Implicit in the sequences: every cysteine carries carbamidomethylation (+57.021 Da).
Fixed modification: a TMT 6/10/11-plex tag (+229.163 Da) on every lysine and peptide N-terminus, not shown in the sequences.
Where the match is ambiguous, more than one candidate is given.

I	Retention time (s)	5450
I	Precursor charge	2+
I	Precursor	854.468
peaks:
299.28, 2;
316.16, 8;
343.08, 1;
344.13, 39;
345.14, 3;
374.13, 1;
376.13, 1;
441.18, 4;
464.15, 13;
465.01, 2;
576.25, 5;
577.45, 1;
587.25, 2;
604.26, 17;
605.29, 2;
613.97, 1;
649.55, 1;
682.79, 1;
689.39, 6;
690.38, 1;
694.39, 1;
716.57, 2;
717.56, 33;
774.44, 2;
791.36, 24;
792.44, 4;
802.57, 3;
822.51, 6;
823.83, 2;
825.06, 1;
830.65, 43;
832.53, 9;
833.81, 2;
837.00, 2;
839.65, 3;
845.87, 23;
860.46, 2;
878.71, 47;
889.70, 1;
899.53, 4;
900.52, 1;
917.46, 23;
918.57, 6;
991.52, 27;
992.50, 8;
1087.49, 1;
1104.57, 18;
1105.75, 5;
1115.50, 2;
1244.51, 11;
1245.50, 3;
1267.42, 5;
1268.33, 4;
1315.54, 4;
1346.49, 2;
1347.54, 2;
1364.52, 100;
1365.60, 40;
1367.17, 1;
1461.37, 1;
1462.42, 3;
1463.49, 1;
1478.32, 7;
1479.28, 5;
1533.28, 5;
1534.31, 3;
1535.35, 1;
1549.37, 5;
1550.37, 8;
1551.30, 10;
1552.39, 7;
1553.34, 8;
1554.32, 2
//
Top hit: NPYLLSPTEAFAR [confident]
PTMs: only the fixed ones
Monoisotopic mass: 1706.9195 Da
Share of listed intensity explained: 77%
Neutral mass: 1706.921 Da
Order not shown by the fragments: P7-E9, F11-R13
Peaks accounted for:
- 464.15: y4
- 791.36: y7
- 878.71: y8
- 991.52: y9
- 1104.57: y10
- 1267.42: y11
- 1364.52: y12
- 344.13: b1
- 441.18: b2
- 604.26: b3
- 717.56: b4
- 830.65: b5
- 917.46: b6
- 1244.51: b9
- 1315.54: b10
- 587.25: b3-NH3
- 899.53: b6-H2O
- 316.16: a1
- 689.39: a4
- 802.57: a5
- 465.01: y4 13C
- 605.29: b3 13C
- 792.44: y7 13C
- 918.57: b6 13C
- 992.50: y9 13C
- 1105.75: y10 13C
- 1245.50: b9 13C
- 1268.33: y11 13C
- 1365.60: y12 13C

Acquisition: Organisms in this study: Homo sapiens and Mus musculus. Urea lysis, reduction/alkylation, methanol-chloroform precipitation, LysC/trypsin digestion, TMT10-plex labelling, basic-pH reversed-phase fractionation (12 fractions), nanoLC C18 with SPS-MS3 on an Orbitrap Fusion. Proteins were cut into peptides with trypsin. The peptide ions were fragmented by CID. Expect fragment mass errors of up to 0.5 m/z.